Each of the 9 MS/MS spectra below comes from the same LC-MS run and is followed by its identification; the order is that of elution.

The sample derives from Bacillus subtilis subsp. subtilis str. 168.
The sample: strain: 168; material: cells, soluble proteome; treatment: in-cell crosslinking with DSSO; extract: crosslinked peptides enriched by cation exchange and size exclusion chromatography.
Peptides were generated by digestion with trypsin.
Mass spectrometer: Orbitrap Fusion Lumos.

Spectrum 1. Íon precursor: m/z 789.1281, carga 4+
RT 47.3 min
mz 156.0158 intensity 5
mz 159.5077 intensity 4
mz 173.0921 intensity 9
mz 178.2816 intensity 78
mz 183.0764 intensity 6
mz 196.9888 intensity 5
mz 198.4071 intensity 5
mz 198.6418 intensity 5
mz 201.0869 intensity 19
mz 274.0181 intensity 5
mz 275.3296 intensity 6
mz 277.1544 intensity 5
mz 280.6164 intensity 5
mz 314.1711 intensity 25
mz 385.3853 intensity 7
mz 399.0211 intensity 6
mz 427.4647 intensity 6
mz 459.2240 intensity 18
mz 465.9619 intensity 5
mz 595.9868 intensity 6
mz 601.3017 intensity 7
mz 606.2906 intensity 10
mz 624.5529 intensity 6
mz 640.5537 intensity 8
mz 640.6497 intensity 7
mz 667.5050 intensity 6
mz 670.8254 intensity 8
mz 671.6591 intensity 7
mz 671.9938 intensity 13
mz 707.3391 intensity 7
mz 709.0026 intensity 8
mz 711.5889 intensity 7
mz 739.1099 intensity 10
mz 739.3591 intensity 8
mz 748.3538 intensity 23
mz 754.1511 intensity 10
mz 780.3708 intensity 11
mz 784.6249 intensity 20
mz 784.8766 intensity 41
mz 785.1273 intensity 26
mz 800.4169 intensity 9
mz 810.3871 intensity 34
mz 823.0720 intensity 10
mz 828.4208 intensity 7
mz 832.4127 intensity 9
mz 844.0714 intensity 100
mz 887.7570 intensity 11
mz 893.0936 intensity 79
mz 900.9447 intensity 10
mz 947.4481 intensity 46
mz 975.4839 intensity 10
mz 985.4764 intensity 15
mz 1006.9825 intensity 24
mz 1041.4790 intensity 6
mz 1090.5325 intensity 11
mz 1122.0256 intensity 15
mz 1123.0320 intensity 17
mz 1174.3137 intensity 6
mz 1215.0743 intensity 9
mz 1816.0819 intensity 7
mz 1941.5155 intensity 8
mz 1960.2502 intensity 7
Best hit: EALYFTSVTEPDHPFNQM(ox)GALREELSR
Estimated confidence: 0.90
Molecular formula: C138H209N37O46S
Theoretical neutral mass: 3152.4873 Da
Mass error: -1.3 ppm
Explained intensity: 63%
Cleavages seen: 9 of 26
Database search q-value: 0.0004
Ion assignments: 844.0714 y22^3; 893.0936 y23^3; 947.4481 y24^3; 784.8766 parent-NH3^4; 810.3871 y21^3; 785.1273 parent-NH3^4+i; 314.1711 b3; 1006.9825 y17^2; 748.3538 y19^3; 784.6249 parent-H2O^4; 201.0869 b2; 459.2240 b4-H2O; 1122.0256 y19^2; 671.9938 y17^3+i; 739.1099 y25^4; 606.2906 b5-H2O; 900.9447 y15^2; 800.4169 y14-CH4SO^2; 1215.0743 y21^2; 173.0921 a2; 832.4127 y14^2; 739.3591 y25^4+i; 671.6591 y17^3; 707.3391 b6-H2O; 183.0764 b2-H2O; 277.1544 internal-LY

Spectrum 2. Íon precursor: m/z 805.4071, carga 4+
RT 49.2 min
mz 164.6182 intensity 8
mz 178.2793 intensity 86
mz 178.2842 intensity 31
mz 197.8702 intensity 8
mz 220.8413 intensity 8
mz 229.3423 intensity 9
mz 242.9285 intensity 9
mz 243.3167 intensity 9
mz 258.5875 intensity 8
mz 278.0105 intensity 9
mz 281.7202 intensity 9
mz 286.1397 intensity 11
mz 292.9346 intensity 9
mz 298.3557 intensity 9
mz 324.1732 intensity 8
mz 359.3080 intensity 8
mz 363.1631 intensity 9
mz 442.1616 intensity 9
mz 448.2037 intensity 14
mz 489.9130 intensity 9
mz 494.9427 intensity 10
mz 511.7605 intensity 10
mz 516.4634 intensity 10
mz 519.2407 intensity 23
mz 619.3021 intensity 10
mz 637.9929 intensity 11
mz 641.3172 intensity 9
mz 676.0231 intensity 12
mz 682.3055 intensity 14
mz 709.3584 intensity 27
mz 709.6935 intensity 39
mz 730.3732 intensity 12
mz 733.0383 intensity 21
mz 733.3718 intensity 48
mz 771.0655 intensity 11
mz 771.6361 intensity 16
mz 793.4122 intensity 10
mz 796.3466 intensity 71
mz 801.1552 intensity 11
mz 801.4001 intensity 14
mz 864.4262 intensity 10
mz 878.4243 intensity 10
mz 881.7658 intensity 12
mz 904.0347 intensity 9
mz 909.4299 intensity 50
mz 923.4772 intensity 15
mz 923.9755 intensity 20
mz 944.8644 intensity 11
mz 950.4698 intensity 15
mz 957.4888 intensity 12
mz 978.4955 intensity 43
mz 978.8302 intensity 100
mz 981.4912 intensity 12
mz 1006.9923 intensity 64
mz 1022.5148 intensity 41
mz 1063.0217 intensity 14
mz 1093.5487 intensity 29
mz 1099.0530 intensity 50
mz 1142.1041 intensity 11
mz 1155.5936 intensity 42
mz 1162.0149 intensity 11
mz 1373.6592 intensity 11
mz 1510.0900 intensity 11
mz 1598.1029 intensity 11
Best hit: DGIPGRVATVEYDPNRSANIALINYADGEK
Estimated confidence: 0.90
Molecular formula: C139H220N40O48
Theoretical neutral mass: 3217.6004 Da
Mass error: -0.3 ppm
Explained intensity: 60%
Cleavages seen: 10 of 29
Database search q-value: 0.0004
Ion assignments: 978.8302 y27^3+i; 796.3466 y7; 1006.9923 b19^2; 1099.0530 b21^2; 909.4299 y8; 733.3718 b21^3+i; 978.4955 y27^3; 1155.5936 b22^2; 1022.5148 y9; 709.6935 b20^3+i; 1093.5487 y10; 709.3584 b20^3; 519.2407 y5; 733.0383 b21^3; 923.9755 y17^2+i; 923.4772 y17^2; 801.4001 parent-NH3^4+i; 682.3055 y6; 448.2037 y4; 1373.6592 b13; 801.1552 parent-NH3^4; 286.1397 b3; 511.7605 y9^2

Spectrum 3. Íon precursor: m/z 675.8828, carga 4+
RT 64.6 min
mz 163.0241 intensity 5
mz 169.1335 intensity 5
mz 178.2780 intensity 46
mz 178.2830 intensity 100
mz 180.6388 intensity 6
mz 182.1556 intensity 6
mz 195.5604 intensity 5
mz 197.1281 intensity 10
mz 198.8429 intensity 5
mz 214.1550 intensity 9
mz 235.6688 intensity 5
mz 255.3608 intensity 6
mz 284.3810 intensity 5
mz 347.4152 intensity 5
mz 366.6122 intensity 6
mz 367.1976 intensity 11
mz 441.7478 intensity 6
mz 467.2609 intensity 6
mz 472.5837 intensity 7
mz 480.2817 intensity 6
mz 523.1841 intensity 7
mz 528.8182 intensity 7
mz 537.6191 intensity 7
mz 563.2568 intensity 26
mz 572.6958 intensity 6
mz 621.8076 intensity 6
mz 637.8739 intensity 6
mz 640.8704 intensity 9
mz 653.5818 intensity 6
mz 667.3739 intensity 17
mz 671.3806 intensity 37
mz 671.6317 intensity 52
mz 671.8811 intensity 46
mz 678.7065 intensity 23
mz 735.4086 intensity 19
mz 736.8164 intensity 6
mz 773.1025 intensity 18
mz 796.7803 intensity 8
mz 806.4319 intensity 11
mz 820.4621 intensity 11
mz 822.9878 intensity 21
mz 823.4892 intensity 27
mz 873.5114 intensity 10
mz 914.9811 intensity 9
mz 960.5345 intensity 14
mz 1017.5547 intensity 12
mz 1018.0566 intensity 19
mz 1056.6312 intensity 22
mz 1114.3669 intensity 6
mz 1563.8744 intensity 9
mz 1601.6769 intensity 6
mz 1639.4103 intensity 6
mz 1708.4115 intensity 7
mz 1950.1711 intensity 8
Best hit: QIAALGINC[+71.0371]TPLQHIPSLIEELKK
Estimated confidence: 0.90
Ion assignments: 671.6317 parent-NH3^4; 671.8811 parent-NH3^4+i; 671.3806 parent-H2O^4; 823.4892 y14^2+i; 678.7065 y17^3; 1056.6312 y9; 822.9878 y14^2; 735.4086 y19^3; 1018.0566 y17^2+i; 773.1025 y20^3; 960.5345 y16^2; 1017.5547 y17^2; 367.1976 b4-NH3; 820.4621 y22^3; 873.5114 y15^2; 214.1550 a2; 796.7803 y21^3; 528.8182 y9^2; 480.2817 b5-NH3

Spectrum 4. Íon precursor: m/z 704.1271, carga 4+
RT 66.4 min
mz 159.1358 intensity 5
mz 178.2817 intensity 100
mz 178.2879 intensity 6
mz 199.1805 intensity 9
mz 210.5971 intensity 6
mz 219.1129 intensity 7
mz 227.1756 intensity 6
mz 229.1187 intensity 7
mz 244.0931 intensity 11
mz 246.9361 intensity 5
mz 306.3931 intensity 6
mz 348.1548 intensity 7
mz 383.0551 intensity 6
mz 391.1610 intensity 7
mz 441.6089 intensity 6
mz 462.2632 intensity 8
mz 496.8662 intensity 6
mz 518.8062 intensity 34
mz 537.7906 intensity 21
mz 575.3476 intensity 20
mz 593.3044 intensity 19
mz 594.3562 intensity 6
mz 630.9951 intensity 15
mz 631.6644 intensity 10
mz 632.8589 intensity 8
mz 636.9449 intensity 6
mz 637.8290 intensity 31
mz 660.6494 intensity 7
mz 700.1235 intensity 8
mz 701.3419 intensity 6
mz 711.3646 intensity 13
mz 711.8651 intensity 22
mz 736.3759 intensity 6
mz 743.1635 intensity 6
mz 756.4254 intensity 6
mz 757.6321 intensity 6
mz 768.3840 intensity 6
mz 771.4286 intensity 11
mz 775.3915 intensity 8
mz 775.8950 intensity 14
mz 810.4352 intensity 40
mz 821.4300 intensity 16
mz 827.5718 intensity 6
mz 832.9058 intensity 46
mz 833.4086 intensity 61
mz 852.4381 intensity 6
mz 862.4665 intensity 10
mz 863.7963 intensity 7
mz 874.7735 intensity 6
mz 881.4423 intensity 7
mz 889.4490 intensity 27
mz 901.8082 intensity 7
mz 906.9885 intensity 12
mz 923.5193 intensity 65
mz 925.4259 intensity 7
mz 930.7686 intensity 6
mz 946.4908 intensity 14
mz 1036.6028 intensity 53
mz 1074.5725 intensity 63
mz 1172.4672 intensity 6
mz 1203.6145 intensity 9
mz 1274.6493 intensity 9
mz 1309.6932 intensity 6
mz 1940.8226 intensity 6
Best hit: LDGVKPEAILIDQFAEPGVYFNHLK
Estimated confidence: 0.90
Molecular formula: C132H201N31O37
Theoretical neutral mass: 2812.4800 Da
Mass error: -0.2 ppm
Explained intensity: 65%
Cleavages seen: 11 of 24
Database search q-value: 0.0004
Ion assignments: 923.5193 b9; 1074.5725 y9; 833.4086 y14^2+i; 1036.6028 b10; 832.9058 y14^2; 810.4352 b8; 518.8062 b10^2; 637.8290 y11^2; 889.4490 y15^2; 537.7906 y9^2; 575.3476 b11^2; 593.3044 y15^3; 821.4300 y6; 630.9951 y16^3; 775.8950 y13^2+i; 711.3646 y12^2; 244.0931 internal-DQ; 862.4665 y23^3; 1203.6145 y10; 1274.6493 y11; 199.1805 internal-IL-CO; 632.8589 b12^2; 775.3915 y13^2; 462.2632 b9^2; 229.1187 b2; 391.1610 internal-DQF; 348.1548 internal-FAE; 219.1129 internal-FA; 227.1756 internal-IL

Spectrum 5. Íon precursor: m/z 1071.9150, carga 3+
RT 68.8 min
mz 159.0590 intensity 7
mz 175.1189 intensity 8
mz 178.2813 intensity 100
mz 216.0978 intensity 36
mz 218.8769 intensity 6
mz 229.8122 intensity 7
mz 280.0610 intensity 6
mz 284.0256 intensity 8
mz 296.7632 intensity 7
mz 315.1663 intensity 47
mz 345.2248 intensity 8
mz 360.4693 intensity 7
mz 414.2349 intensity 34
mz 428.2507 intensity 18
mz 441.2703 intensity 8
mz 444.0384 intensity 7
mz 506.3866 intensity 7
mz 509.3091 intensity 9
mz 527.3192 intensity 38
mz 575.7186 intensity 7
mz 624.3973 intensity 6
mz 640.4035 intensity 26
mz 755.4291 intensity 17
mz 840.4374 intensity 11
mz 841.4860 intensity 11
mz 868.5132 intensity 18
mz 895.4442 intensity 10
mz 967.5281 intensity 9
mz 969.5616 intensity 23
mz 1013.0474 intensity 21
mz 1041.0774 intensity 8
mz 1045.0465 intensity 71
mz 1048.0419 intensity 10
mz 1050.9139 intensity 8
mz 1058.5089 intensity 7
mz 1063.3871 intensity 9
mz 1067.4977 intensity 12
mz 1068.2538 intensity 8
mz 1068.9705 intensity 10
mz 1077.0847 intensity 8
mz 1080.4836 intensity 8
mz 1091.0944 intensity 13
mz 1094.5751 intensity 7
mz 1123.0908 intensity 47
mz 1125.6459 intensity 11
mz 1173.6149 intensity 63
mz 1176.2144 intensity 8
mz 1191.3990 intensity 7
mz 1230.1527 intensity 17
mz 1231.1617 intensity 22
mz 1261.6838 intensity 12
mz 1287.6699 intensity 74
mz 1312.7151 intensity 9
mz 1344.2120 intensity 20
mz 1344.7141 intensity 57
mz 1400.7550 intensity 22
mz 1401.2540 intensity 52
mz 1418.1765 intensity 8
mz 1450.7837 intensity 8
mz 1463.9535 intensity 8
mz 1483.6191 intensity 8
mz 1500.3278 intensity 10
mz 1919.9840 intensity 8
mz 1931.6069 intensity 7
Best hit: SQVVLIDITGVPVVDTM(ox)VAHHIIQASEAVR
Estimated confidence: 0.90
Molecular formula: C141H237N39O44S
Theoretical neutral mass: 3212.7227 Da
Mass error: +0.1 ppm
Explained intensity: 63%
Cleavages seen: 12 of 29
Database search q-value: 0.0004
Ion assignments: 1287.6699 y24^2; 1045.0465 y19^2; 1173.6149 y22^2; 1344.7141 y25^2+i; 1401.2540 y26^2+i; 1123.0908 y21^2; 315.1663 b3; 527.3192 b5; 216.0978 b2; 414.2349 b4; 640.4035 b6; 969.5616 b9; 1400.7550 y26^2; 1013.0474 y19-CH4SO^2; 1344.2120 y25^2; 868.5132 b8; 1230.1527 y23^2; 755.4291 b7; 1091.0944 y21-CH4SO^2; 1125.6459 b11; 509.3091 b5-H2O; 175.1189 y1; 345.2248 y3; 441.2703 internal-VLID; 1094.5751 y20^2

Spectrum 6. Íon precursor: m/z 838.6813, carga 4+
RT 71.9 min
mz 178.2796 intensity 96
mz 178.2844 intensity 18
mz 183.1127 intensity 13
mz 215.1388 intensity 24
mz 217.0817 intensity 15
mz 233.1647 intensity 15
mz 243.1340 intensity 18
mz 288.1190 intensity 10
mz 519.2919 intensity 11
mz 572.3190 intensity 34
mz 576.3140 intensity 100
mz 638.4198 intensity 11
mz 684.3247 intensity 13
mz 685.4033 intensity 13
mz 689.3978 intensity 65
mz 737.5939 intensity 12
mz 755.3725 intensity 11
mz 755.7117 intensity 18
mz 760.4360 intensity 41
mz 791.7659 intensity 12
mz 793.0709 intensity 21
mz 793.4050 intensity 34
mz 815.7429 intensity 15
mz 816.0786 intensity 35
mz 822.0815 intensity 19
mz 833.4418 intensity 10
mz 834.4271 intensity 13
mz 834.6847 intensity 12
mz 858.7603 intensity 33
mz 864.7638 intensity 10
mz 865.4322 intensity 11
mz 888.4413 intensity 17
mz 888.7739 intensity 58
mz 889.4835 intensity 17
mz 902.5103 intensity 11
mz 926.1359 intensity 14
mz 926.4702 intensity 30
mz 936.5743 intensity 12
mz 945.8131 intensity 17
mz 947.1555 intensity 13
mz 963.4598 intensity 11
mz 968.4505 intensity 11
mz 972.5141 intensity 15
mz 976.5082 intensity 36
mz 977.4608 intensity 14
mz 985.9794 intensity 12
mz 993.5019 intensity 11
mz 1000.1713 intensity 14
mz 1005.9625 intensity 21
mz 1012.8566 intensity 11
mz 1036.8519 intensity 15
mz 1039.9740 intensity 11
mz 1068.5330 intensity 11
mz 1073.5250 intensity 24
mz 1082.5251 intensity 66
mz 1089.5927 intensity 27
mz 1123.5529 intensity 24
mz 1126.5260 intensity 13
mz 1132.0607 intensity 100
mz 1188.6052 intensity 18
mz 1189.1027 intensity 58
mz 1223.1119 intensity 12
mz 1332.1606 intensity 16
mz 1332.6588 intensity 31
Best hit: EIIDQTSHYGANNYHPLPIVISEALGSWVK
Estimated confidence: 0.90
Molecular formula: C153H231N39O46
Theoretical neutral mass: 3350.6935 Da
Mass error: +0.8 ppm
Explained intensity: 52%
Cleavages seen: 11 of 29
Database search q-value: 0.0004
Ion assignments: 1132.0607 b20^2; 576.3140 y5; 1082.5251 b19^2; 689.3978 y6; 760.4360 y7; 976.5082 y9; 1332.6588 b24^2+i; 926.4702 b25^3+i; 1089.5927 y10; 1073.5250 b19-H2O^2; 1123.5529 b20-NH3^2; 215.1388 a2; 243.1340 b2; 1188.6052 b21^2; 889.4835 y8; 888.4413 b24^3; 1332.1606 b24^2; 217.0817 internal-SE; 926.1359 b25^3; 977.4608 b17^2; 684.3247 b18^3; 1126.5260 b10-H2O; 834.4271 parent-NH3^4; 1223.1119 b22-H2O^2; 834.6847 parent-NH3^4+i; 968.4505 b17-H2O^2; 519.2919 y4; 288.1190 internal-SEA; 864.7638 b23^3

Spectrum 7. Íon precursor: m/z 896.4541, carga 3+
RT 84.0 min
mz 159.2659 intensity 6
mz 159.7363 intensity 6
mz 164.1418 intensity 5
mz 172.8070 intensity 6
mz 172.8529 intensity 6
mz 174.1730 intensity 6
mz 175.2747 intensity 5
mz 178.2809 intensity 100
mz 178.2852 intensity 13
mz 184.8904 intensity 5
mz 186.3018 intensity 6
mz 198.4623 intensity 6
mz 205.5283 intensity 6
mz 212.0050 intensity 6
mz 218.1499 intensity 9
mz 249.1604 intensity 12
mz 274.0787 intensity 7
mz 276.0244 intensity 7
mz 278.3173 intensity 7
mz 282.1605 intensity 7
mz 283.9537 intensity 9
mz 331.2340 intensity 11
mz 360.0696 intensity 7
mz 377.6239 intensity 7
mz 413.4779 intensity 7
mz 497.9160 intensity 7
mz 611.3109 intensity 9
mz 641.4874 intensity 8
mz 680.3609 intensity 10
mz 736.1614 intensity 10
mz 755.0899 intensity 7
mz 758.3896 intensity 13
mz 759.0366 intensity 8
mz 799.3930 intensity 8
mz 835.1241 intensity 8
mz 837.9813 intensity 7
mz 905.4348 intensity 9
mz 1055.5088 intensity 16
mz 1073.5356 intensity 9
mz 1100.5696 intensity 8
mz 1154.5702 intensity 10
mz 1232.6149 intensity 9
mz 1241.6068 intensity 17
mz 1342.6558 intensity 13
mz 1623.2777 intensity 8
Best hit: IYETGANGVVIDLTSVDM(ox)IDSFIAK
Estimated confidence: 0.90
Molecular formula: C119H191N27O41S
Theoretical neutral mass: 2686.3412 Da
Mass error: -0.3 ppm
Explained intensity: 26%
Cleavages seen: 9 of 24
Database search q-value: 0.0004
Ion assignments: 1241.6068 y11; 1055.5088 y9; 1342.6558 y12; 249.1604 a2; 331.2340 y3; 1154.5702 y10; 680.3609 y6; 218.1499 y2; 905.4348 b9; 1232.6149 b12; 1100.5696 b11-NH3

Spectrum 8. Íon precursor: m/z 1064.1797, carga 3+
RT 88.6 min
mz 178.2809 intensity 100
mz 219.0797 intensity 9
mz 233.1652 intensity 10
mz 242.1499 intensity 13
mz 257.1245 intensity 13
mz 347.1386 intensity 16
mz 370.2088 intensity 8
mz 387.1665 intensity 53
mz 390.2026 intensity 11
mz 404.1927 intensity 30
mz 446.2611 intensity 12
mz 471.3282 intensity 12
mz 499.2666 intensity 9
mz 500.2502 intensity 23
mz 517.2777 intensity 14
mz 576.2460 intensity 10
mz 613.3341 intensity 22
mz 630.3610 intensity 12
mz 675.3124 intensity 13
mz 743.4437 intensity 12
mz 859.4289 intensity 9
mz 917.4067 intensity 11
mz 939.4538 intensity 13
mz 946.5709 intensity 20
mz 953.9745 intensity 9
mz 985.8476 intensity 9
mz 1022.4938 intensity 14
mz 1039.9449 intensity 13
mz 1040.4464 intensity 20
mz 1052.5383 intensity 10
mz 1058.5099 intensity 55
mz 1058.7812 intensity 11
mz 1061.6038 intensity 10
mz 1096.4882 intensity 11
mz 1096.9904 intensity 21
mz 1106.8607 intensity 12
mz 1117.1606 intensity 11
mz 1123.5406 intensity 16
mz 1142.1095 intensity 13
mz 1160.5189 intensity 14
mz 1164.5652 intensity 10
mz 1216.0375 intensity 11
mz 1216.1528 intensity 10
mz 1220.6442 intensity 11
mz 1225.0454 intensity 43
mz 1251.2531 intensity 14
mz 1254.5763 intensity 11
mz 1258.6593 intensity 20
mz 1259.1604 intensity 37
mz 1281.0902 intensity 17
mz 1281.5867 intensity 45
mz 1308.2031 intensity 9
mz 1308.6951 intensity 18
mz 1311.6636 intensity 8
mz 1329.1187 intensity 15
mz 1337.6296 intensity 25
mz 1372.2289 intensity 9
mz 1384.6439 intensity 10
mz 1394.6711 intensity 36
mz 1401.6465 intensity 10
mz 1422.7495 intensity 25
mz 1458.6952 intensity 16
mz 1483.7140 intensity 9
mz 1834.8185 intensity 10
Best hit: QFQILLQQINMTDDTFMTYFEHGEIK
Estimated confidence: 0.99
Molecular formula: C144H216N34O44S2
Theoretical neutral mass: 3189.5151 Da
Mass error: +0.7 ppm
Explained intensity: 47%
Cleavages seen: 14 of 25
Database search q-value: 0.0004
Ion assignments: 1058.5099 parent-NH3^3; 387.1665 b3-NH3; 1281.5867 y21^2+i; 404.1927 b3; 1337.6296 y22^2; 500.2502 b4-NH3; 613.3341 b5-NH3; 1096.9904 y18^2+i; 1040.4464 y17^2+i; 1281.0902 y21^2; 1123.5406 y9; 347.1386 internal-NMT; 1329.1187 y22-NH3^2; 1022.4938 y8; 1160.5189 y19^2; 517.2777 b4; 1039.9449 y17^2; 743.4437 b6; 630.3610 b5; 446.2611 y4; 1216.0375 y20-NH3^2; 1096.4882 y18^2; 1254.5763 y10; 917.4067 y15^2; 1401.6465 y11; 859.4289 y7; 499.2666 b4-H2O; 370.2088 internal-LQQ

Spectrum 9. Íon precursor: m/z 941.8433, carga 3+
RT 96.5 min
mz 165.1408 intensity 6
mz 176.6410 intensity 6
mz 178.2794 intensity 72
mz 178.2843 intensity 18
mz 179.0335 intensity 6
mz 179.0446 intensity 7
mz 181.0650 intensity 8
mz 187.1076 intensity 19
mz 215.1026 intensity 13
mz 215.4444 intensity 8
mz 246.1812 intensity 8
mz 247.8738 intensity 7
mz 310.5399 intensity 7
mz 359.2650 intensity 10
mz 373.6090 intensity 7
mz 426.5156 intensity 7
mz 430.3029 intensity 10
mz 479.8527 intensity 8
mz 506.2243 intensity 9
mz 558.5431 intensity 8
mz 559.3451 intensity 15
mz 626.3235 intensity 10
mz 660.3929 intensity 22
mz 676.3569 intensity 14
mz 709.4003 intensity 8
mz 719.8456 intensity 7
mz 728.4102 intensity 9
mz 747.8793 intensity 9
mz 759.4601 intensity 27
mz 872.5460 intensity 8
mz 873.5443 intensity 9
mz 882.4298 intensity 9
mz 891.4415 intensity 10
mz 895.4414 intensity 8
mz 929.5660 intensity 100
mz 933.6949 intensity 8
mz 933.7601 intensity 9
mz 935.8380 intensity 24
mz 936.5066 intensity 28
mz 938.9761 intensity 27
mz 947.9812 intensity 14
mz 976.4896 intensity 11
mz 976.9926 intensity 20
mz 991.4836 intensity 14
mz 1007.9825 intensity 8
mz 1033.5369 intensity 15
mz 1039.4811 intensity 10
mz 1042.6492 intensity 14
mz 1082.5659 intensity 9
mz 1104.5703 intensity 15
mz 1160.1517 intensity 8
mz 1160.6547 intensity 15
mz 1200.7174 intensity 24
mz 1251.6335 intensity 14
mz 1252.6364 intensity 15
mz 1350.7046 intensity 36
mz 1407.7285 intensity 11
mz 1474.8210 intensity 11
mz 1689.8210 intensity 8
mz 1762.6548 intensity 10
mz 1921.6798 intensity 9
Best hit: DVAGYDLTRLFVGSEGTLGIVTEAIVK
Estimated confidence: 0.99
Molecular formula: C127H207N31O41
Theoretical neutral mass: 2822.5066 Da
Mass error: +0.5 ppm
Explained intensity: 61%
Cleavages seen: 18 of 26
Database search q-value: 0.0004
Ion assignments: 929.5660 y9; 1350.7046 b12; 938.9761 b18-H2O^2; 759.4601 y7; 1200.7174 y12; 935.8380 parent-H2O^3; 660.3929 y6; 976.9926 b19^2+i; 187.1076 a2; 1104.5703 b10; 559.3451 y5; 1252.6364 b11+i; 947.9812 b18^2; 1042.6492 y10; 991.4836 b9; 1251.6335 b11; 215.1026 b2; 976.4896 b19^2; 1407.7285 b13; 430.3029 y4; 626.3235 b11^2; 891.4415 b17^2; 359.2650 y3; 728.4102 y15-H2O^2; 882.4298 b17-H2O^2; 1082.5659 b21^2; 506.2243 b5; 747.8793 b14^2; 873.5443 y8+i; 246.1812 y2; 872.5460 y8